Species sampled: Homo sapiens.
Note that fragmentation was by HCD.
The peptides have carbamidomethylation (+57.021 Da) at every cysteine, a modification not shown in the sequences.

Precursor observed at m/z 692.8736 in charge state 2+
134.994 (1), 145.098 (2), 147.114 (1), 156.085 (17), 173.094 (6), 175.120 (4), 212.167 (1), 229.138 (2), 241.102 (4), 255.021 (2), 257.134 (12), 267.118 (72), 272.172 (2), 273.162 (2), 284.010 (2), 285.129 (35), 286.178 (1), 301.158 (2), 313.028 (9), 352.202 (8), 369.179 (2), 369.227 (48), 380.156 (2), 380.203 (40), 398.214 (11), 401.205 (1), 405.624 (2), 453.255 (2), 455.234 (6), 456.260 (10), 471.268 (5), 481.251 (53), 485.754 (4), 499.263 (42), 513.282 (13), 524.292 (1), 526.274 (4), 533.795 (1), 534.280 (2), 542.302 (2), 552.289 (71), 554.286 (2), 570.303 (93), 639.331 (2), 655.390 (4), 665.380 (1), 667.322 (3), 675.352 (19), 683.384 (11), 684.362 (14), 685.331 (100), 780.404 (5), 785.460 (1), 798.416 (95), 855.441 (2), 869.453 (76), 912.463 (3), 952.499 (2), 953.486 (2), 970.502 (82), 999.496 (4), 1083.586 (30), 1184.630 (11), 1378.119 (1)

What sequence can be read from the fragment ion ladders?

The neutral mass calculated from the precursor m/z 692.8736 and charge 2+ is 1383.733 Da.

y series from the C-terminal end, starting value H2O + H+ (19.018):
y1 175.120: +156.102 = R
y2 272.172: +97.052 = P
y3 369.227: +97.055 = P
y4 456.260: +87.033 = S
y5 513.282: +57.022 = G
y6 570.303: +57.021 = G
y7 685.331: +115.028 = D
y8 798.416: +113.085 = L/I
y9 869.453: +71.037 = A
y10 970.502: +101.049 = T
y11 1083.586: +113.084 = L/I
y12 1184.630: +101.044 = T
What is left from the last y ion to MH+: 200.11 = a gap consistent with L/I + S, or T + V

What the steps support is {200.11}TLTALDGGSPPR; they leave the rest open. Each L may be isoleucine.

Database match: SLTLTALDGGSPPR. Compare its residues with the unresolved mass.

The gap of 200.11 is SL, calculated 200.116.
Calculated mass 1383.736 Da; observed 1383.733 Da.

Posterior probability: 90%
Explained peaks:
internal-TA-CO	145.098
internal-TA	173.094
y1	175.120
y2	272.172
internal-LTA	286.178
y3-NH3	352.202
y3	369.227
internal-TALD	401.205
y4	456.260
y10++	485.754
y5	513.282
y11++	542.302
y6-H2O	552.289
y6	570.303
y7-H2O	667.322
p-NH3++	684.362
y7	685.331
y8-H2O	780.404
y8	798.416
y9	869.453
y10-H2O	952.499
y10	970.502
y11	1083.586
y12	1184.630